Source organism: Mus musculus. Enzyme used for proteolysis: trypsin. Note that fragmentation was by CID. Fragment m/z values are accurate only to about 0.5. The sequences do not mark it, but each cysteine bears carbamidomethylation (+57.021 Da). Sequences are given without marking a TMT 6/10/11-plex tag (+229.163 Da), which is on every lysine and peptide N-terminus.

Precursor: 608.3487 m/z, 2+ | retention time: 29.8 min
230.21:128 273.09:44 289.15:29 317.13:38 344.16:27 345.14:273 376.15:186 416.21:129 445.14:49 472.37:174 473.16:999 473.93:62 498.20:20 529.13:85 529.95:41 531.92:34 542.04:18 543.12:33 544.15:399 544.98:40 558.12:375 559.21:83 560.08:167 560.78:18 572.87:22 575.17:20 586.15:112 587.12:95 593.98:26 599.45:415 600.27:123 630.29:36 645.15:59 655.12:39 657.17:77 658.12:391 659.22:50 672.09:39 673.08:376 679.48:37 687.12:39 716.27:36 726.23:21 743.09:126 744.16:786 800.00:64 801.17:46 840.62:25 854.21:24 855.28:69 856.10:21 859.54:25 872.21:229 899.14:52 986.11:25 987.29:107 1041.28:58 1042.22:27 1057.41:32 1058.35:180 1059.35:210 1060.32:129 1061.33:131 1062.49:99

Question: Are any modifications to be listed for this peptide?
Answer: No, there is none to report.

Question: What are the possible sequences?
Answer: SVLEPTQGR
ID confidence: 0.95

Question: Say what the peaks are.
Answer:
mz,ion
289.15,a1
317.13,b1
344.16,y6++
416.21,b2
529.13,b3
558.12,y5
559.21,y5 isotope
599.45,precursor-H2O++
630.29,a4
658.12,b4
659.22,b4 isotope
687.12,y6
1041.28,b8
1042.22,b8 isotope